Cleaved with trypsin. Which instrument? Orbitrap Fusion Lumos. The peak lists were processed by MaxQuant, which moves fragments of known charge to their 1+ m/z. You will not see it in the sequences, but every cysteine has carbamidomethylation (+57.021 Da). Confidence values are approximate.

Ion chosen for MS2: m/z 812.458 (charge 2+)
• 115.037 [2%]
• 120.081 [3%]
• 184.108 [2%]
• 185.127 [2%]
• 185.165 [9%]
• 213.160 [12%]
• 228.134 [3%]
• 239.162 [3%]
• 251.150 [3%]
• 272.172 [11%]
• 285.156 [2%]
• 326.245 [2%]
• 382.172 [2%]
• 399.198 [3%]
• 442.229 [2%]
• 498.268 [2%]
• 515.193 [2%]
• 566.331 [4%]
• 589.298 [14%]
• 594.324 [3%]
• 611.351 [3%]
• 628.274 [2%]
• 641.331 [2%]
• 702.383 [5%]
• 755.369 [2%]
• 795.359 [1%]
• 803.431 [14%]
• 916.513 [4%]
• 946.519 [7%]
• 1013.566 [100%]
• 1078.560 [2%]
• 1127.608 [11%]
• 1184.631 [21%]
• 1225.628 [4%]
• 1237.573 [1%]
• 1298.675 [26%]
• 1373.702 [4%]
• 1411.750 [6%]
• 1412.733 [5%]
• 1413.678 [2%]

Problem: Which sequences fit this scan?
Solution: LVINGNPITIFQER[Label:13C(6)15N(4)], 99%

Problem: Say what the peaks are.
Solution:
imm(F) 120.081
y1 185.127
a2 185.165
b2 213.160
internal IN 228.134
internal ING 285.156
b3 326.245
internal INGN 399.198
y3 442.229
y4 589.298
b6-NH3 594.324
b6 611.351
y11-NH3++ 641.331
y5 702.383
y6 803.431
y7 916.513
y8 1013.566
y9 1127.608
y10 1184.631
y11 1298.675
y12 1411.750